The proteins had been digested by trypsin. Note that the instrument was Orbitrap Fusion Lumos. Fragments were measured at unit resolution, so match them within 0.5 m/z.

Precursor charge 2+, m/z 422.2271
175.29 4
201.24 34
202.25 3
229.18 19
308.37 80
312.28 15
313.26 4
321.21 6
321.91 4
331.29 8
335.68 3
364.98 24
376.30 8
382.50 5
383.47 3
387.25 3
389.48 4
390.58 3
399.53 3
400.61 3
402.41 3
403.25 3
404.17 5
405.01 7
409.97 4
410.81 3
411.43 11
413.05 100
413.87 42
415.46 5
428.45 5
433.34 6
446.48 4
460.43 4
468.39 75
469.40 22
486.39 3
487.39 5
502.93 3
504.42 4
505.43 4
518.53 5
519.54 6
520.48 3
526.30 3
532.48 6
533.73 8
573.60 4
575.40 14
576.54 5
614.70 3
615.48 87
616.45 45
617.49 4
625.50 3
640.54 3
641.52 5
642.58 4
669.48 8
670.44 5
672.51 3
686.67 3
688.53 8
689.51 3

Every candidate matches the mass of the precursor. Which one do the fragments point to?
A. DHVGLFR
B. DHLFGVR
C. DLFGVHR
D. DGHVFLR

DLFGVHR (C).

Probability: 99%
Peaks accounted for:
175.29 → y1
201.24 → a2
229.18 → b2
308.37 → y5(2+)
312.28 → y2
364.98 → y6(2+)
376.30 → b3
411.43 → y3
413.05 → precursor-H2O(2+)
433.34 → b4
468.39 → y4
469.40 → y4 iso1
532.48 → b5
615.48 → y5
616.45 → y5 iso1
669.48 → b6